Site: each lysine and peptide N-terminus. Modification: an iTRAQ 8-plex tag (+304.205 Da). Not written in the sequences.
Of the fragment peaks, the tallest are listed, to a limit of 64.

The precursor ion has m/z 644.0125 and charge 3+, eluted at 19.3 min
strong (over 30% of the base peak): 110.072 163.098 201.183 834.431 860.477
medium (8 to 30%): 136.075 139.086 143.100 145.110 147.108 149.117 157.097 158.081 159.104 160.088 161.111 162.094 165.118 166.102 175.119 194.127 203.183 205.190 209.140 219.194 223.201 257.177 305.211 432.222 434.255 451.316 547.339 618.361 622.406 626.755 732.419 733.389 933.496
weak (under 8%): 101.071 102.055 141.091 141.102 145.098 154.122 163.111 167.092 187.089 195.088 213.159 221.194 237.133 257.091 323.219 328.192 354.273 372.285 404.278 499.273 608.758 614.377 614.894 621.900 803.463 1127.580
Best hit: ELANAGHVTDATLSAR
Probability correct: 99%
Mods: only the fixed ones; Error: -3.4 ppm; Explained intensity: 39%; Bond coverage: 10 of 15; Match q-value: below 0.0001; Organism: Acanthochromis polyacanthus; Observed mass: 1929.016 Da; Stretches of unproven order: A3-N4, A11-A15
Peak annotations:
175.119  y1
618.361  y6
733.389  y7
834.431  y8
933.496  y9
1127.580  y11
434.255  b1
547.339  b2
732.419  b4
803.463  b5
860.477  b6
499.273  b7^2
102.055  immonium E
110.072  immonium H
305.211  tag ion

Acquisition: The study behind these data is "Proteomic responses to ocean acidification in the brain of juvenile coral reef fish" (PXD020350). The sample is from Acanthochromis polyacanthus. Whole brain proteins from AllPrep flow-through, acetone precipitated, urea lysis, trypsin digestion, Sep-Pak desalting, iTRAQ 8-plex labelling of pooled samples, SCX fractionation into 15 fractions, nanoLC-MS/MS on Q Exactive HF, positive mode, top-10 HCD, three technical replicates. Experimental condition: material: whole brain; time: juvenile, 5 weeks old; extract: protein, tryptic peptides, SCX fractionated; mixed channels: control and elevated CO2 (short-term, long-term, inter-generational) for sensitive and tolerant parental phenotypes. Protease: trypsin. Spectra were acquired on Q Exactive HF.